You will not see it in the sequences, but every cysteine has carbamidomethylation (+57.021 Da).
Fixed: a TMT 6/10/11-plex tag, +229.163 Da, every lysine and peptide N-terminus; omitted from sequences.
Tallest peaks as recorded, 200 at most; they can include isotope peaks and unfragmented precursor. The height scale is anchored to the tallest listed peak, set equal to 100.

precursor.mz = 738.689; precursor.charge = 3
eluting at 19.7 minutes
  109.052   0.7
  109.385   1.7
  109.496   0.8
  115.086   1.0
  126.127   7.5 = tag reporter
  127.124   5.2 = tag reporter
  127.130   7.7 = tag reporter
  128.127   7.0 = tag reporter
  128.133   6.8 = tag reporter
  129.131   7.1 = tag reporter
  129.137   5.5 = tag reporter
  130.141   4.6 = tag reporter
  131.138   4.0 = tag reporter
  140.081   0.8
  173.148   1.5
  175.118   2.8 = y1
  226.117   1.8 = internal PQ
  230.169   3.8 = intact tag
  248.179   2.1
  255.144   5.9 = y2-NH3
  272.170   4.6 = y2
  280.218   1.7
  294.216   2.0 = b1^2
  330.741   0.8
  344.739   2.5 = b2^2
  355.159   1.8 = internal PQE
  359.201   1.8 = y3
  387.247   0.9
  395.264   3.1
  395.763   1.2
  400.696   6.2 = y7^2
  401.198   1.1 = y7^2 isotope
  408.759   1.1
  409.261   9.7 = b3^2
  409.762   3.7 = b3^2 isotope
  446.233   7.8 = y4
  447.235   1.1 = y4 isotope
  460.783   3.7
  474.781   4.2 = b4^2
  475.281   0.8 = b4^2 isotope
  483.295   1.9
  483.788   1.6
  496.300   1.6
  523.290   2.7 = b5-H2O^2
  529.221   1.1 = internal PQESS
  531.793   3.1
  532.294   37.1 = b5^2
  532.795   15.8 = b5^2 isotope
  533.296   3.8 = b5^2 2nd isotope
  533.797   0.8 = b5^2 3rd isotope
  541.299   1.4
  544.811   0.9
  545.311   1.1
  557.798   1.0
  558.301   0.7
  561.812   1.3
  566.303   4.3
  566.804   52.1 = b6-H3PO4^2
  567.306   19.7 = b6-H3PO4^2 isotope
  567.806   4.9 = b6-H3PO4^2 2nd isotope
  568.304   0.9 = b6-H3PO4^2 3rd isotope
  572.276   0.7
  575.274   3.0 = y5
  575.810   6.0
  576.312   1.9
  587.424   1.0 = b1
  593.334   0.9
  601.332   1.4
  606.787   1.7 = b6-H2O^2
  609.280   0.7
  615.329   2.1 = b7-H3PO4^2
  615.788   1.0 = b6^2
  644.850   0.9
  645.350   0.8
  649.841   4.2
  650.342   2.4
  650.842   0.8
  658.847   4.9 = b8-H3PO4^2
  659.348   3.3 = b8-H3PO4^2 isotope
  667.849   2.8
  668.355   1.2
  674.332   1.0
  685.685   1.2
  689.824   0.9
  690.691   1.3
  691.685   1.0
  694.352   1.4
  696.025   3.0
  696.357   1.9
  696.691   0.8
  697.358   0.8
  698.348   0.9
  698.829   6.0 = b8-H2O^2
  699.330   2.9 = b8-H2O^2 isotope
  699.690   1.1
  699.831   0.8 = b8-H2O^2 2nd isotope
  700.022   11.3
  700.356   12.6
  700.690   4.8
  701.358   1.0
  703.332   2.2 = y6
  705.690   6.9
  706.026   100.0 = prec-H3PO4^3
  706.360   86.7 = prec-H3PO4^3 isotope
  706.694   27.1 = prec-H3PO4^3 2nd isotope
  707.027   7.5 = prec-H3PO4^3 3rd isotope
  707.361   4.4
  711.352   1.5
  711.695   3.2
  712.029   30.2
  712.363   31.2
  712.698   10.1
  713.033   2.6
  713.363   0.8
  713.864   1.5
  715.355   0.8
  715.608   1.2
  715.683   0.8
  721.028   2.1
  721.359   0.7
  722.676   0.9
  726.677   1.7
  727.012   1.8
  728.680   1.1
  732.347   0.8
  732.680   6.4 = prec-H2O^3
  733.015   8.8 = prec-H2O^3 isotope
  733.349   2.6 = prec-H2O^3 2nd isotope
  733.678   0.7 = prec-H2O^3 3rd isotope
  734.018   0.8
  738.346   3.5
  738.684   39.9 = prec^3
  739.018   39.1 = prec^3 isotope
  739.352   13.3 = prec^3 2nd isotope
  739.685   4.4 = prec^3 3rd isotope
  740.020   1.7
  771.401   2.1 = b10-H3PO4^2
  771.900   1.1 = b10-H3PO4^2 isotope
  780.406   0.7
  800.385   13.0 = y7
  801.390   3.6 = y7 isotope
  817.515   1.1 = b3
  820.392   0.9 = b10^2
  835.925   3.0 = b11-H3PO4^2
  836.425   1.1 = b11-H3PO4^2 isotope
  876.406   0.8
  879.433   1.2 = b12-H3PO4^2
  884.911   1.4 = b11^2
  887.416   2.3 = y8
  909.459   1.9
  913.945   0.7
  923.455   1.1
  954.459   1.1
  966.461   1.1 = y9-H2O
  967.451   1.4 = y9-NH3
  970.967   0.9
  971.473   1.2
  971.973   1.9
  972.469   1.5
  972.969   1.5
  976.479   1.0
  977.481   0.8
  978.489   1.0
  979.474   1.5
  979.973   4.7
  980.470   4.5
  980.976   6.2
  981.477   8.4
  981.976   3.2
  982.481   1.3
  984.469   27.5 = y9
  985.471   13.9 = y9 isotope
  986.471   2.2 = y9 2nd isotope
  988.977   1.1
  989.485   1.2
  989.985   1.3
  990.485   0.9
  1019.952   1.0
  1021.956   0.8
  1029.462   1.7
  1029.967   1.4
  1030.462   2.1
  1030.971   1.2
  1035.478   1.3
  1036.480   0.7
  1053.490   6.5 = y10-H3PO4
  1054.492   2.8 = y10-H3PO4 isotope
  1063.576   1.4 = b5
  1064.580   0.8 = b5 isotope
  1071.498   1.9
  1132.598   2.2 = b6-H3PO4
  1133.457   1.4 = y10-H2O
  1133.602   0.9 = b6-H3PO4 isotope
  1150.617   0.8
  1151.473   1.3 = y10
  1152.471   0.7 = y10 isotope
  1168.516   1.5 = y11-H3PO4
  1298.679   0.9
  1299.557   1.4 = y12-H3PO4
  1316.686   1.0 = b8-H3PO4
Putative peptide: KTEMDS[+79.9663]PSPQESSPR (confidence 99%)
Elemental formula: C83[13C]8H151N22[15N]2O35PS | Theoretical neutral mass: 2213.0441 Da | Cleavages seen: 14 of 14 | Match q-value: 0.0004 | Taxon: Danio rerio

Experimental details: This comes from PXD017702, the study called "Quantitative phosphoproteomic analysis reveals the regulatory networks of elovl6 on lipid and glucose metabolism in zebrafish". The sample was prepared from Danio rerio. Conditions of this sample: material: liver; extract: IMAC phosphopeptide enrichment; tmt mix: wild type and elovl6 knockout livers. For digestion, trypsin was used. Which instrument and fragmentation? Q Exactive Plus and HCD.